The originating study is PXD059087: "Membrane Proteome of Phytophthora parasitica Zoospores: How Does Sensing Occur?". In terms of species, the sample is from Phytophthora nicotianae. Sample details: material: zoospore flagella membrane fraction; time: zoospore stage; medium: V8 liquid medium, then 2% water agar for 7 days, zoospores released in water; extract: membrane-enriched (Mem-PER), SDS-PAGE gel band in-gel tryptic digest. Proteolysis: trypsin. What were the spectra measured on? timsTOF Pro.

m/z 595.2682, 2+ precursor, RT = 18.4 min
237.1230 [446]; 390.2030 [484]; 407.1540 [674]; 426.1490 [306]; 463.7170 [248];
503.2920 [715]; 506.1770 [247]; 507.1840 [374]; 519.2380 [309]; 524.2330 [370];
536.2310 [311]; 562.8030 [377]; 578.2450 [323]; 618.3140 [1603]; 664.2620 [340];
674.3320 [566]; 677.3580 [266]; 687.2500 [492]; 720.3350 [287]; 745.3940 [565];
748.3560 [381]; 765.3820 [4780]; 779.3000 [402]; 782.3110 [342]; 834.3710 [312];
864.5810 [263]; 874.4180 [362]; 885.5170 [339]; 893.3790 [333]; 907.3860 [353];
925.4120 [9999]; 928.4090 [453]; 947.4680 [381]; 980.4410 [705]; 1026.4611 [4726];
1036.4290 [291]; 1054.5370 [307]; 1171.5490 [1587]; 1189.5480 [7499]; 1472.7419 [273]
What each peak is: a2 (237.1230); y3 (390.2030); y4 (503.2920); y5 (618.3140); b5 (687.2500); y6-NH3 (748.3560); y6 (765.3820); b6-H2O (782.3110); y7 (925.4120); b7 (928.4090); y8 (1026.4611)
Proposed peptide: YTC(+57.02)FDIQDK (0.99)
Modified residues: carbamidomethylation on C3; Precursor mass error: +8.2 ppm; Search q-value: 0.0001; Taxon: Phytophthora nicotianae; Neutral mass: 1188.522 Da; Order taken from the database: D8-K9